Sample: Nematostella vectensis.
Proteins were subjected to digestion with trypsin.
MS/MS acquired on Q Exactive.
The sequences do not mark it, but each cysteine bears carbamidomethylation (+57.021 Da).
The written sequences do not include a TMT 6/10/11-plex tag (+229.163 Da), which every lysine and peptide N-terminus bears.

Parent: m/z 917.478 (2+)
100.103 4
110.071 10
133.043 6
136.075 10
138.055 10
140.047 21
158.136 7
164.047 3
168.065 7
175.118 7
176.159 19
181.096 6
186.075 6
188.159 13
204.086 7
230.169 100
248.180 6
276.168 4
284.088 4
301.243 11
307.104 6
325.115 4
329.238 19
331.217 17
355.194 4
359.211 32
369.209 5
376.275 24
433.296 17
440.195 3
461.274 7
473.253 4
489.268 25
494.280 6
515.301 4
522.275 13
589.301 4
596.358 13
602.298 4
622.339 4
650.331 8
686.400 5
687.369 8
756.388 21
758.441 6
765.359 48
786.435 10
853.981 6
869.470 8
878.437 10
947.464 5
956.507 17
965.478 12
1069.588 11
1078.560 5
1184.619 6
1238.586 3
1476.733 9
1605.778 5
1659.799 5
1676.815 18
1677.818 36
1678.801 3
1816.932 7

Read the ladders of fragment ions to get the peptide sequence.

The precursor has m/z 917.478 and charge 2+, which gives a neutral mass of 1832.941 Da.

y ions in order from the C-terminus, measured from water plus a proton (19.018):
y1 376.275: +357.257 = K(+229.16)
y2 433.296: +57.021 = G
y3 596.358: +163.062 = Y
y4 756.388: +160.030 = C(+57.02)
y5 869.470: +113.082 = L/I
y6 956.507: +87.037 = S
y7 1069.588: +113.081 = L/I
y8 1184.619: +115.031 = D
The last y ion falls 649.33 short of MH+, which corresponds to a gap that this step does not resolve

Reading the b ions from the N-terminus, with a proton (1.007) as the start:
b1 359.211: +358.204 = E with the terminal +229.16
b2 522.275: +163.064 = Y
b3 650.331: +128.056 = Q
b4 765.359: +115.028 = D
b5 878.437: +113.078 = L/I
b6 965.478: +87.041 = S
b7 1078.560: +113.082 = L/I
b8 1238.586: +160.026 = C(+57.02)
From the final b ion to the whole peptide (MH+ minus water): 577.35 = a gap that this step does not resolve

The spectrum is assigned to EYQDISICYGK, calculated mass 1832.938 Da. These steps cannot tell L from I.

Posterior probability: 99%
Assignments: y1+ +K = 376.275 | y2+ +G = 433.296 | y3+ +Y = 596.358 | y4+ +C = 756.388 | y5+ +I = 869.470 | y6+ +S = 956.507 | y7+ +I = 1069.588 | y8+ +D = 1184.619 | b1+ +E = 359.211 | b2+ +Y = 522.275 | b3+ +Q = 650.331 | b4+ +D = 765.359 | b5+ +I = 878.437 | b6+ +S = 965.478 | b7+ +I = 1078.560 | b8+ +C = 1238.586 | b6-H2O+ = 947.464 | a1+ = 331.217 | a2+ = 494.280 | a3+ = 622.339 | imm C(cam) = 133.043 | imm Y = 136.075 | whole tag = 230.169